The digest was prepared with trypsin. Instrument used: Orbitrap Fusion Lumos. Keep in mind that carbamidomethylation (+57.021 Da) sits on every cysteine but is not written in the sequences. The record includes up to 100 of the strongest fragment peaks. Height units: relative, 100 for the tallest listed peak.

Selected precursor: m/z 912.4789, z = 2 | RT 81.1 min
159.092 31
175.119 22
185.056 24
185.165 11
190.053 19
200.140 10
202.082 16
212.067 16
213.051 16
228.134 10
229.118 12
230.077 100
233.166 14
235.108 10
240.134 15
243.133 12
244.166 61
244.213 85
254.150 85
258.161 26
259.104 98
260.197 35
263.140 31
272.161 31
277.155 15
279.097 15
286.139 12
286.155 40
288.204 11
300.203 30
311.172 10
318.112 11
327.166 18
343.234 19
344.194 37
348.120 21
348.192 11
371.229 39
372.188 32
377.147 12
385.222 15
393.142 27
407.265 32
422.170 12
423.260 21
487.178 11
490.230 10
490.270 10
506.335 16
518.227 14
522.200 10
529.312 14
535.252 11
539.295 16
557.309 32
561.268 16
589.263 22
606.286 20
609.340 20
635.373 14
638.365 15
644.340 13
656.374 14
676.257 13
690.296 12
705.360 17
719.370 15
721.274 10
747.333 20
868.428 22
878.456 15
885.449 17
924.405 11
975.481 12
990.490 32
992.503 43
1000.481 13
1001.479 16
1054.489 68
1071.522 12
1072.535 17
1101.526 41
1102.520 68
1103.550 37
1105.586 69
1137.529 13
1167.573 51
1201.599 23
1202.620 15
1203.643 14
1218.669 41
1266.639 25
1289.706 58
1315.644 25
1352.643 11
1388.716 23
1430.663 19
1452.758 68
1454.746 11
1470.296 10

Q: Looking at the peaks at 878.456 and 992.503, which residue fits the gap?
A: A residue mass of 114.043, that of asparagine (N), matches the observed gap of 114.047.

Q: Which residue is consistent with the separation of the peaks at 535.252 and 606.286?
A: Difference 71.034, in line with alanine (A) (residue mass 71.037).

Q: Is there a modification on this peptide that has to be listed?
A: No.

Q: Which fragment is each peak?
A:
260.20 → y2 +IK
407.27 → y3 +F
506.34 → y4 +V
635.37 → y5 +E
878.46 → y7 +NE
992.50 → y8 +N
1105.59 → y9 +L
1218.67 → y10 +L
1289.71 → y11 +A
1452.76 → y12 +Y
259.10 → b3 +SGN
372.19 → b4 +I
535.25 → b5 +Y
606.29 → b6 +A
719.37 → b7 +L
975.48 → y8-17
518.23 → b5-17
589.26 → b6-17
344.19 → a4
348.19 → internal IYA
487.18 → internal NNEE

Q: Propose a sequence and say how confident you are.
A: SGNIYALLNNEEVFIK (confidence 0.98)
Likely also present: DNYDNVTDFEWYLK, 2+, precursor 911.40. Ions: b2 230.08, b3 393.14, y3 423.26, y4 609.34, b6 721.27, y6 885.45, y7 1000.48, y8 1101.53